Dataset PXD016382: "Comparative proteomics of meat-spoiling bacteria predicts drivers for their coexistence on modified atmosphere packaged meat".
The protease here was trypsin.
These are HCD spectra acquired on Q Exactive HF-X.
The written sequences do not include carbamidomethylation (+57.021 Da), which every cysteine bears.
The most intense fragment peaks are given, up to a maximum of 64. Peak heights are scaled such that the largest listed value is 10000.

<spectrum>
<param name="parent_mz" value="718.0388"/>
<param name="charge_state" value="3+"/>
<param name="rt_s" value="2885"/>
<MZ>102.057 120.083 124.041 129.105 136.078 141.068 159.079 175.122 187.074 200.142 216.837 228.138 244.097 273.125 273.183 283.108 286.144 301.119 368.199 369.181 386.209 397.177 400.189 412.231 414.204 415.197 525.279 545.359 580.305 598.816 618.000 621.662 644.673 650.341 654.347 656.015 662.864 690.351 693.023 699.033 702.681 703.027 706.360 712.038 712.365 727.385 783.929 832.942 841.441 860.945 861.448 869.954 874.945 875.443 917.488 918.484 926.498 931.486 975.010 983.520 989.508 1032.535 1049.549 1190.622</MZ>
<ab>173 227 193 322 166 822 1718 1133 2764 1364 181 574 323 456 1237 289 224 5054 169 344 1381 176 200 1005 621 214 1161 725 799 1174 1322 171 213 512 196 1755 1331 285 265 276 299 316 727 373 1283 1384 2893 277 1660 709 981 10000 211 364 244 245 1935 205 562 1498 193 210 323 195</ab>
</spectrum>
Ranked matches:
  GENLGDLEKFPEYDTLRR - 99%
Chemical formula: C94H146N26O32
Calculated monoisotopic mass: 2151.0596 Da
Share of listed intensity explained: 87%
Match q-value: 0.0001
Taxon: Brochothrix thermosphacta
Neutral mass: 2151.095 Da
Stretches of unproven order: P11-E12, Y13-D14, T15-R17
Peak labels:
102.057	imm. E
120.083	imm. F
136.078	imm. Y
159.079	a2
175.122	y1
187.074	b2
200.142	int(NL-CO)
228.138	int(NL)
244.097	int(EN)
273.125	a3
273.183	y4++
283.108	b3-H2O
286.144	int(LGD)
301.119	b3
386.209	a4
397.177	b4-NH3
400.189	int(NLGD)
412.231	y6++
414.204	b4
525.279	y8++
545.359	y4
598.816	y9++
618.000	y15+++
654.347	y10-NH3++
656.015	y16+++
662.864	y10++
699.033	y17+++
712.038	prec-H2O+++
712.365	prec-NH3+++
727.385	y11++
783.929	y12++
841.441	y13++
860.945	y14-H2O++
861.448	y14-NH3++
869.954	y14++
917.488	y15-H2O++
926.498	y15++
975.010	y16-NH3++
983.520	y16++
1032.535	y8-NH3
1049.549	y8